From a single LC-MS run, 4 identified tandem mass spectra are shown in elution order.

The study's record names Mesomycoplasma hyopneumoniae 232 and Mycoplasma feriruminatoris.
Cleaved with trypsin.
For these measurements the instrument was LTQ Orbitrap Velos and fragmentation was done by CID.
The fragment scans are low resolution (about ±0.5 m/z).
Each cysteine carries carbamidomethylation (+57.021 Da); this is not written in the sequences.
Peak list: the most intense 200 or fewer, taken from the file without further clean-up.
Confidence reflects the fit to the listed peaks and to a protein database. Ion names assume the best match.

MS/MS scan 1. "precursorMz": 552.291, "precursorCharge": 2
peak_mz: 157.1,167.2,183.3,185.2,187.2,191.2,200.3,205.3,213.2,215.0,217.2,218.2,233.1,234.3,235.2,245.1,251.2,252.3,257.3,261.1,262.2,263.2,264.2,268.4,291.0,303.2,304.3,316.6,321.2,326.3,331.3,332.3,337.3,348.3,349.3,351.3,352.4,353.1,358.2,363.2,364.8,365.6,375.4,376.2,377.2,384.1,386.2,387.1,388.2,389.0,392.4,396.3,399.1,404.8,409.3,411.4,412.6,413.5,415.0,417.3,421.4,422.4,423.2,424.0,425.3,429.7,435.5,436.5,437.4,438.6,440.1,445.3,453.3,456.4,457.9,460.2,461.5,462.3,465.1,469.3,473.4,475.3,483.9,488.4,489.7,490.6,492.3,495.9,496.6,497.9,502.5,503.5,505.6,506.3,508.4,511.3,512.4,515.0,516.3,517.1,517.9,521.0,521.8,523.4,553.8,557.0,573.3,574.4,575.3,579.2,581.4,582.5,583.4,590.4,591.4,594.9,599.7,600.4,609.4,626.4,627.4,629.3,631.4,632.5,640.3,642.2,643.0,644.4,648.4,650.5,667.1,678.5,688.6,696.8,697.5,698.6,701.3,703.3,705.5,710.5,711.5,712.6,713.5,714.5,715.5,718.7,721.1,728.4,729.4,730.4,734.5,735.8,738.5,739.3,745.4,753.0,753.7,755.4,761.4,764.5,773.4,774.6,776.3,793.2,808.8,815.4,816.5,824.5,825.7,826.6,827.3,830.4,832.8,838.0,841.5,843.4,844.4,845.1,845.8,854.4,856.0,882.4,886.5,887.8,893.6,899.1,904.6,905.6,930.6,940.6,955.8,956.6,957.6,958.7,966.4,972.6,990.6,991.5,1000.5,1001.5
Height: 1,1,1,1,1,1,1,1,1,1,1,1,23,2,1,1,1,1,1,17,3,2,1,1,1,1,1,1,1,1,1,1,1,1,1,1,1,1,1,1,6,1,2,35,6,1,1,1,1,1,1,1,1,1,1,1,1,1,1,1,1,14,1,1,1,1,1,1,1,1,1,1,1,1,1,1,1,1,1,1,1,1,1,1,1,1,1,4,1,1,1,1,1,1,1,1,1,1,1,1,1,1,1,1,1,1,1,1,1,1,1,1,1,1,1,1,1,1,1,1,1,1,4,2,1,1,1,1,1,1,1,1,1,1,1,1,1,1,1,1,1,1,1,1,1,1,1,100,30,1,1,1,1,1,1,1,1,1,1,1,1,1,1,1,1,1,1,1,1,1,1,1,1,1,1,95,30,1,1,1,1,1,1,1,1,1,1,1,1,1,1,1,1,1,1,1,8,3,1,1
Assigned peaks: y6+ 631.4, y7+ 728.4, y7++ 364.8, y8+ 843.4, y8++ 422.4, y9+ 990.6, y9++ 495.9, b2+ 261.1, b3+ 376.2, a2+ 233.1, b3+ iso1 377.2, y6+ iso1 632.5, y7+ iso1 729.4, y8+ iso1 844.4, y9+ iso1 991.5
Candidates:
1. IFDPGNELAK (0.99)

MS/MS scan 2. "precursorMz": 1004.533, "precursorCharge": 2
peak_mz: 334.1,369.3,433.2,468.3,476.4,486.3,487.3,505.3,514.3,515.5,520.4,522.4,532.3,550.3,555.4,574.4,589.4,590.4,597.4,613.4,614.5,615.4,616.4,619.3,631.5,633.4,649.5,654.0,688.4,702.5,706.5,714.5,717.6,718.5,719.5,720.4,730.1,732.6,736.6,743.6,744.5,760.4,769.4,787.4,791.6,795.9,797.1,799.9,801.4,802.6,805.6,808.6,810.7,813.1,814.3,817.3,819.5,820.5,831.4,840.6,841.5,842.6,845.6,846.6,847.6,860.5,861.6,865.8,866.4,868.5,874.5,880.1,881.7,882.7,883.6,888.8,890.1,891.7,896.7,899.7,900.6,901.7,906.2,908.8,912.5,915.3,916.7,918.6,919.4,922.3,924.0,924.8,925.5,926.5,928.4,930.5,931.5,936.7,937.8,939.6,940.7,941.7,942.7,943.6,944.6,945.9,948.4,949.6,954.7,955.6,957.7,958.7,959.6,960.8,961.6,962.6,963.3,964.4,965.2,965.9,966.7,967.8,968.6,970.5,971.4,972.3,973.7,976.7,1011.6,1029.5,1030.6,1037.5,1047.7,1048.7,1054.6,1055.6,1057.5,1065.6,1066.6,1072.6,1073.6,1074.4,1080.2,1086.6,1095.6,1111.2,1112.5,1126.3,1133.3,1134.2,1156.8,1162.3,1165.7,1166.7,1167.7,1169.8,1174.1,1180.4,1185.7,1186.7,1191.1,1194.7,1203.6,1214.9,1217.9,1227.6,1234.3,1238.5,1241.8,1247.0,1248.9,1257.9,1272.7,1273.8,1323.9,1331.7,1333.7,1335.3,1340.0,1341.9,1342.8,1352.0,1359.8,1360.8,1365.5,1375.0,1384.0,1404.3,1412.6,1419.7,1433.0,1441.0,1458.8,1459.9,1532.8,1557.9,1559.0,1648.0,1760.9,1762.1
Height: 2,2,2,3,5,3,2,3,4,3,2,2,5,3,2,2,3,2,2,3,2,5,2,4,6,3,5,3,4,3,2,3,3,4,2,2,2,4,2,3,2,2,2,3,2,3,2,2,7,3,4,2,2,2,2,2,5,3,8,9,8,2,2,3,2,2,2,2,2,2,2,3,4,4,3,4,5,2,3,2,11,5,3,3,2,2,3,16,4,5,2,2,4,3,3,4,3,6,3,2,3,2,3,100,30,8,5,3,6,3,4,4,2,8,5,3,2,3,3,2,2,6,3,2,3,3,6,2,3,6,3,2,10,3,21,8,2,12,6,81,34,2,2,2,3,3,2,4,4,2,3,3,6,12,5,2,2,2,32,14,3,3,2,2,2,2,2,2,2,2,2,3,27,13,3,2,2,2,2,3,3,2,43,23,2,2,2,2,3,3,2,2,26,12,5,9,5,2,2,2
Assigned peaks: y4+ 476.4, y5+ 589.4, y7+ 846.6, y8+ 943.6, y9+ 1072.6, y10+ 1185.7, y11+ 1272.7, y12+ 1359.8, y13+ 1458.8, y14+ 1557.9, b5+ 550.3, b6+ 649.5, b10+ 1065.6, b13+ 1419.7, b14+ 1532.8, b15+ 1648.0, b16+ 1760.9, y8-H2O+ 925.5, y9-H2O+ 1054.6, b5-H2O+ 532.3, b6-H2O+ 631.5, b7-H2O+ 718.5, b9-H2O+ 918.6, b10-H2O+ 1047.7, a5+ 522.4, b7-H2O+ iso1 719.5, y7+ iso1 847.6, y8+ iso1 944.6, b10-H2O+ iso1 1048.7, b10+ iso1 1066.6, y9+ iso1 1073.6, y10+ iso1 1186.7, y11+ iso1 1273.8, y12+ iso1 1360.8, y13+ iso1 1459.9, y14+ iso1 1559.0
Candidates:
1. YSTVVVSSIEPEQIDLTK (0.90)

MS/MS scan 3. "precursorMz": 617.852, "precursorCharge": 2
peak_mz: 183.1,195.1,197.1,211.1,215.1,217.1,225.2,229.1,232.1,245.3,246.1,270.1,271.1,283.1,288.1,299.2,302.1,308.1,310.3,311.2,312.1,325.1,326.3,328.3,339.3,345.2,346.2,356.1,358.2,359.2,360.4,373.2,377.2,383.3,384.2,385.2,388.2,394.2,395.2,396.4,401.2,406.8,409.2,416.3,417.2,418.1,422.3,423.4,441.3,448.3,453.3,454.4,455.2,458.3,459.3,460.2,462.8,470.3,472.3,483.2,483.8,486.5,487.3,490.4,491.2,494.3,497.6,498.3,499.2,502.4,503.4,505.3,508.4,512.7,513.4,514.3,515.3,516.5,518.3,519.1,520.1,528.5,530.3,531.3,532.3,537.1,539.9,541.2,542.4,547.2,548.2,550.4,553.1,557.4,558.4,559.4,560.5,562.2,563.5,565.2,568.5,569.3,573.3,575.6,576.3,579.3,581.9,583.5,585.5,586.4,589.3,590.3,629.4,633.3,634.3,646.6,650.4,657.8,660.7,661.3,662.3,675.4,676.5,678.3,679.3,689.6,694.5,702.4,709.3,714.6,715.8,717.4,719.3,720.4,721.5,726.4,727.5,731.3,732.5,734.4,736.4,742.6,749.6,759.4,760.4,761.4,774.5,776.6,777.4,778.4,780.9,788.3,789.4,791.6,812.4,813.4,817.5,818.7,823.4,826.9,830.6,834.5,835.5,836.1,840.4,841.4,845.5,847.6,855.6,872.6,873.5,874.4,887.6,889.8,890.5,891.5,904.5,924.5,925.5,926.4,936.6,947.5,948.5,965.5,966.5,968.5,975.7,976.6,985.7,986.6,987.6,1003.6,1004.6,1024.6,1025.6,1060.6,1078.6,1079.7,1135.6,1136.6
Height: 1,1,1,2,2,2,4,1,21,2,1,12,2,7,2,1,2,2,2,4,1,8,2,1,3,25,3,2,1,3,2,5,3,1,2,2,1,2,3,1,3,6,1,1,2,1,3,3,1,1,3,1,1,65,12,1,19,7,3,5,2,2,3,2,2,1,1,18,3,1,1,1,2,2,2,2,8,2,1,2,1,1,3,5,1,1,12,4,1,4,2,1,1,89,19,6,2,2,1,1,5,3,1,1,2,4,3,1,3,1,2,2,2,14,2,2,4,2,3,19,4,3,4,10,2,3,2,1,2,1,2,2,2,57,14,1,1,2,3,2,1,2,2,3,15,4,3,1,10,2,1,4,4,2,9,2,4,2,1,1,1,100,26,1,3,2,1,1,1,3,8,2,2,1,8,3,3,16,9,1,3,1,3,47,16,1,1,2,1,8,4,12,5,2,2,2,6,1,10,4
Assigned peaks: y2+ 232.1, y3+ 345.2, y4+ 458.3, y5+ 557.4, y6+ 720.4, y7+ 834.5, y8+ 965.5, y9+ 1078.6, y9++ 539.9, y10+ 1135.6, b3+ 270.1, b4+ 401.2, b5+ 515.3, b6+ 678.3, b7+ 777.4, b8+ 890.5, b9+ 1003.6, y8-NH3+ 948.5, b5-NH3+ 498.3, b6-NH3+ 661.3, b7-H2O+ 759.4, b7-NH3+ 760.4, b8-NH3+ 873.5, b9-NH3+ 986.6, y4+ iso1 459.3, b5-NH3+ iso1 499.2, b5+ iso1 516.5, y5+ iso1 558.4, b6-NH3+ iso1 662.3, b6+ iso1 679.3, y6+ iso1 721.5, b7-NH3+ iso1 761.4, b7+ iso1 778.4, y7+ iso1 835.5, b8-NH3+ iso1 874.4, b8+ iso1 891.5, y8+ iso1 966.5, b9-NH3+ iso1 987.6, b9+ iso1 1004.6, y9+ iso1 1079.7, y10+ iso1 1136.6
Candidates:
1. VGLMNYVLLGR (0.99)

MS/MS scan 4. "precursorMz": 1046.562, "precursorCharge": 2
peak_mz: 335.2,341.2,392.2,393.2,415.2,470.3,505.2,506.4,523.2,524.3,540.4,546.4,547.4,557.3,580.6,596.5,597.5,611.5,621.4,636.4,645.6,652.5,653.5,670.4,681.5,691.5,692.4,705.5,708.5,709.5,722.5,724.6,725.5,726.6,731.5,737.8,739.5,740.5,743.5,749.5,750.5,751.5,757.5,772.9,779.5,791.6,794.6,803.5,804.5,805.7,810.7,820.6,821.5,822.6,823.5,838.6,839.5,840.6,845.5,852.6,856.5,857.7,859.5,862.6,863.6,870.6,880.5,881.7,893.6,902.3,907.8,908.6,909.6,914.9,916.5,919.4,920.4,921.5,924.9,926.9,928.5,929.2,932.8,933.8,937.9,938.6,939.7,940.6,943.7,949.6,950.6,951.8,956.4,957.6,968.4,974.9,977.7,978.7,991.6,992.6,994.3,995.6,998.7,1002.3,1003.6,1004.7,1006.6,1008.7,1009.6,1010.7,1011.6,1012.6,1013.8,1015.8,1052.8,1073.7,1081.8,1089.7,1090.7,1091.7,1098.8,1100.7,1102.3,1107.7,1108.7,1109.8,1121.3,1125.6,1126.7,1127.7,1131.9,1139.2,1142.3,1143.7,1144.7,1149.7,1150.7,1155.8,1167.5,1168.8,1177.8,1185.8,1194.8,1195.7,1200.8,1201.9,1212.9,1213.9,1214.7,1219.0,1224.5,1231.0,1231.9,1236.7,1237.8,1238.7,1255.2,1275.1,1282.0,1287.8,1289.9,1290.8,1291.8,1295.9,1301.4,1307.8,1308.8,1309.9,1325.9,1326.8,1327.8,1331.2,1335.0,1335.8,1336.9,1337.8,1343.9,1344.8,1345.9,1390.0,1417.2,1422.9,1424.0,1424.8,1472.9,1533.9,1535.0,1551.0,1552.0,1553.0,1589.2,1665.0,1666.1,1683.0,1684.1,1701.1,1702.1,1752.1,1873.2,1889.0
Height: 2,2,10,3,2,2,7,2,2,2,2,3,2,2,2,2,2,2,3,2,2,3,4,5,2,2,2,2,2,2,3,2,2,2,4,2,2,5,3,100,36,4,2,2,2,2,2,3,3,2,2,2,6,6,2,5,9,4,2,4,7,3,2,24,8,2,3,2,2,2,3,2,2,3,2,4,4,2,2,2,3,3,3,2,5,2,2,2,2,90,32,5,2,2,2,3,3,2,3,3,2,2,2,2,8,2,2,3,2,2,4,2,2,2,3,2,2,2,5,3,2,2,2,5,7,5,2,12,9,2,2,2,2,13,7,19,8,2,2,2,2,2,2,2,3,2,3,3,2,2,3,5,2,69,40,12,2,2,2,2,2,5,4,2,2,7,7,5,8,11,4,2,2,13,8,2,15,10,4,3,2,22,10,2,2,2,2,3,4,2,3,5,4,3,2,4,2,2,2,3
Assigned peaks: y3+ 335.2, y4+ 392.2, y5+ 505.2, y7+ 749.5, y8+ 862.6, y9+ 949.6, y11+ 1149.7, y12+ 1236.7, y13+ 1335.8, y14+ 1422.9, b3+ 341.2, b6+ 670.4, b8+ 856.5, b11+ 1143.7, b13+ 1343.9, b16+ 1701.1, b18+ 1889.0, y7-H2O+ 731.5, b6-NH3+ 653.5, b7-H2O+ 739.5, b7-NH3+ 740.5, b8-H2O+ 838.6, b8-NH3+ 839.5, b11-H2O+ 1125.6, b13-H2O+ 1325.9, b13-NH3+ 1326.8, b16-H2O+ 1683.0, y4+ iso1 393.2, y5+ iso1 506.4, y7+ iso1 750.5, b8-NH3+ iso1 840.6, b8+ iso1 857.7, y8+ iso1 863.6, y9+ iso1 950.6, b11-H2O+ iso1 1126.7, b11+ iso1 1144.7, y11+ iso1 1150.7, y12+ iso1 1237.8, b13-NH3+ iso1 1327.8, y13+ iso1 1336.9, b13+ iso1 1344.8, y14+ iso1 1424.0, b16-H2O+ iso1 1684.1, b16+ iso1 1702.1
Candidates:
1. INLSNQSVSTVSLPFLGMGK (0.99)